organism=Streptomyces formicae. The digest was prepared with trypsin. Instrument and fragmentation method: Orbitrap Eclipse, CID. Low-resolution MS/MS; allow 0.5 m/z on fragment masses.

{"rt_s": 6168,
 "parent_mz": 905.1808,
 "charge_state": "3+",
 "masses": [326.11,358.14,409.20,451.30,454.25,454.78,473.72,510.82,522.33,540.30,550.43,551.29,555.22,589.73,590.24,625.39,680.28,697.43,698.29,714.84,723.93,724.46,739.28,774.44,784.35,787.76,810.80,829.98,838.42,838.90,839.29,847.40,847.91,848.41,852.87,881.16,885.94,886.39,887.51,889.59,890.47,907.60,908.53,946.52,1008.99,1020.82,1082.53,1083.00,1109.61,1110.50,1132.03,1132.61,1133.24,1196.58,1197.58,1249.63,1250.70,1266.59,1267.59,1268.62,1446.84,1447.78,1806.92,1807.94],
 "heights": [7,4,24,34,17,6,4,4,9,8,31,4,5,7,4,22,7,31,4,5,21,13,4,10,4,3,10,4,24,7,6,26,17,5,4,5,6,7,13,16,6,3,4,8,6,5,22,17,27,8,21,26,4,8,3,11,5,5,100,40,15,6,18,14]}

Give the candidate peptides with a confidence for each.
#1 (+304.21)-GPTTIDGYSAPLDTLPLFVK(+304.21)	99%

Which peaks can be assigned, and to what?
451.30 (y1); 550.43 (y2); 697.43 (y3); 907.60 (y5); 454.25 (y5²⁺); 510.82 (y6²⁺); 1446.84 (y10); 723.93 (y10²⁺); 774.44 (b5); 946.52 (b7); 1109.61 (b8); 1196.58 (b9); 1267.59 (b10); 739.28 (b12²⁺); 847.40 (b14²⁺); 1806.92 (b15); 1008.99 (b17²⁺); 1082.53 (b18²⁺); 1132.61 (b19²⁺); 1249.63 (b10-H2O); 625.39 (b10-H2O²⁺); 838.42 (b14-H2O²⁺); 889.59 (y5-H2O or b6); 551.29 (y2+i); 698.29 (y3+i); 1110.50 (b8+i); 1197.58 (b9+i); 1250.70 (b10-H2O+i); 1268.62 (b10+i); 1447.78 (y10+i); 1807.94 (b15+i)

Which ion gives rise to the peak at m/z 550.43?
It is y2 at m/z 550.43: the last 2 residues (VK), charge 1+.

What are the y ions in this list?
y1, y2, y3, y5, y6 and y10.